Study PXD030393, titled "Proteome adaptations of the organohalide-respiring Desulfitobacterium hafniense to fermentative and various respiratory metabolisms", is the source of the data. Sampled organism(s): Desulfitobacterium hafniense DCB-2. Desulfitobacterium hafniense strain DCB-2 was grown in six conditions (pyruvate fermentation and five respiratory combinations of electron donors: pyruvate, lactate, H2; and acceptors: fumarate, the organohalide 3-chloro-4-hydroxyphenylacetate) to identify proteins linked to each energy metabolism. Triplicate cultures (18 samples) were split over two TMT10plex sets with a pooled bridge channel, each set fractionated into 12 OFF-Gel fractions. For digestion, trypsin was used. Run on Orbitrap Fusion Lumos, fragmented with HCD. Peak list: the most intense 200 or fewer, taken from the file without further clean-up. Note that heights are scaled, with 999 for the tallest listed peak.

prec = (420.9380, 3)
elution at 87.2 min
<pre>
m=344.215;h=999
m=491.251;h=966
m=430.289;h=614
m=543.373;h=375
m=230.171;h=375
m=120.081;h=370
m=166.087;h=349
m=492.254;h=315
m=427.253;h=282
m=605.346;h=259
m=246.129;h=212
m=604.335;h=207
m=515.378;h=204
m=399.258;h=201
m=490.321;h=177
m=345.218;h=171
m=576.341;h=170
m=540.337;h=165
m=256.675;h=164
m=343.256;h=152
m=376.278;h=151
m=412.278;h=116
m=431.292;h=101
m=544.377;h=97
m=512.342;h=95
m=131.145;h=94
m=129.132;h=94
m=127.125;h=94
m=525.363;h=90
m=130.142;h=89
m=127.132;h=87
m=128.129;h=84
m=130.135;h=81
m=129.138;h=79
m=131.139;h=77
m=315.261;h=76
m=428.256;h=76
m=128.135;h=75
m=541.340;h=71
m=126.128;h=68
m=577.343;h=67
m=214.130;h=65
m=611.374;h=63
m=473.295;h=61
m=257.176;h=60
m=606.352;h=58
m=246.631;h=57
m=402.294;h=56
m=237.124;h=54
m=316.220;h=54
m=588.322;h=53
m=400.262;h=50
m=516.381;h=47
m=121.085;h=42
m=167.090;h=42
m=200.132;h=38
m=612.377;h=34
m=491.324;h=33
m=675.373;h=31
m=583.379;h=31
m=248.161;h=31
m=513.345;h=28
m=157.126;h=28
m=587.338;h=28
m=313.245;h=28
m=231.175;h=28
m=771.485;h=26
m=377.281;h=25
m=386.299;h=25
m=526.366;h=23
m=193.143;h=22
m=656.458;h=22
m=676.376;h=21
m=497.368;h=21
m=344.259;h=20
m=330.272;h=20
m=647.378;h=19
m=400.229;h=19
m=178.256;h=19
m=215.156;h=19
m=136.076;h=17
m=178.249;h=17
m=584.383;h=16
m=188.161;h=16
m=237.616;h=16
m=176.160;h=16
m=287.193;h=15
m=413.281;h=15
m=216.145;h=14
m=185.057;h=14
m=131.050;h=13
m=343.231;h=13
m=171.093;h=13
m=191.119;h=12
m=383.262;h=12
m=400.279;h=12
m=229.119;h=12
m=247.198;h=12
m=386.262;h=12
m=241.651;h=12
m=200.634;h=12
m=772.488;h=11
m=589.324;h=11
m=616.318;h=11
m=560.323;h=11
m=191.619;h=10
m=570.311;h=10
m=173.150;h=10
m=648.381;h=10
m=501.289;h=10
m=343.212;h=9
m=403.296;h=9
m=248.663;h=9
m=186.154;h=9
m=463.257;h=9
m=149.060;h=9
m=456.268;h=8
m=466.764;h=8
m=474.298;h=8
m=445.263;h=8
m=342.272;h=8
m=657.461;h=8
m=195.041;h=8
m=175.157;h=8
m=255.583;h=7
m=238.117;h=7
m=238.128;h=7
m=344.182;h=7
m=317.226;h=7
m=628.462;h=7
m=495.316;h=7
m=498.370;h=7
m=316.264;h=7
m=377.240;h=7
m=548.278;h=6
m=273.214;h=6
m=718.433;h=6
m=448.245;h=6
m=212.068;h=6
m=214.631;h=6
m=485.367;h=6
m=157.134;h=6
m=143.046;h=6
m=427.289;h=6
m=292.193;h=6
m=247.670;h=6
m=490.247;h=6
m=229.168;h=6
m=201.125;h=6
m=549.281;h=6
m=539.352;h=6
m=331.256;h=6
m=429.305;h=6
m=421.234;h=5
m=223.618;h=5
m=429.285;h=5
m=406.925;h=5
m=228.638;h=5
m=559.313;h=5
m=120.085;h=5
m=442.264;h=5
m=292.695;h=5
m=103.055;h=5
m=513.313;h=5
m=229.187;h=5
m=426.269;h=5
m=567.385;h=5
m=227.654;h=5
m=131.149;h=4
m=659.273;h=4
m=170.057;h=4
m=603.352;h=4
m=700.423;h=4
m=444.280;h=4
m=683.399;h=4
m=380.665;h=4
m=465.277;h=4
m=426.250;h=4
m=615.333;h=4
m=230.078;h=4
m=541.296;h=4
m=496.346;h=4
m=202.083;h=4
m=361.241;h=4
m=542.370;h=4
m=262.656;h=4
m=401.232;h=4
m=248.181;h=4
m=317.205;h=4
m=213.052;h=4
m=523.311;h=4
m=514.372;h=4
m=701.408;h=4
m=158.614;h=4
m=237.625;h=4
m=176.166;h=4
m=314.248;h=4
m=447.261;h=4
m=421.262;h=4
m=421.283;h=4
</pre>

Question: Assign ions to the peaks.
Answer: y1 +K[+229.1629] (376.278); y2 +N (490.321); y3 +D (605.346); y4 +I (718.433); b1 +[+229.1629]-I (343.256); b2 +S (430.289); b3 +L (543.373); b4 +I (656.458); b5 +D (771.485); y2-NH3 (473.295); y3-H2O (587.338); y3-NH3 (588.322); y4-H2O (700.423); y4-NH3 (701.408); b2-H2O (412.278); b3-H2O (525.363); a1 (315.261); a2 (402.294); a3 (515.378); a4 (628.462); whole tag (230.171); reporter (126.128); reporter (127.125); reporter (127.132); reporter (128.129); reporter (128.135); reporter (129.132); reporter (129.138); reporter (130.135); reporter (130.142); reporter (131.139); reporter (131.145); reporter (131.149); whole tag iso1 (231.175); a1 iso1 (316.264); b1 iso1 (344.259); y1 iso1 (377.281); a2 iso1 (403.296); b2-H2O iso1 (413.281); b2 iso1 (431.292); y2-NH3 iso1 (474.298); y2 iso1 (491.324); a3 iso1 (516.381); b3-H2O iso1 (526.366); b3 iso1 (544.377); y3-NH3 iso1 (589.324); y3 iso1 (606.352); b4 iso1 (657.461); b5 iso1 (772.488)

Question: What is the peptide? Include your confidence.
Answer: {"[+229.1629]-ISLIDNK[+229.1629]": "confident"}

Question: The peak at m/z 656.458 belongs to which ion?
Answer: What appears at m/z 656.458 is b4, namely the first 4 residues (ISLI), charge 1+.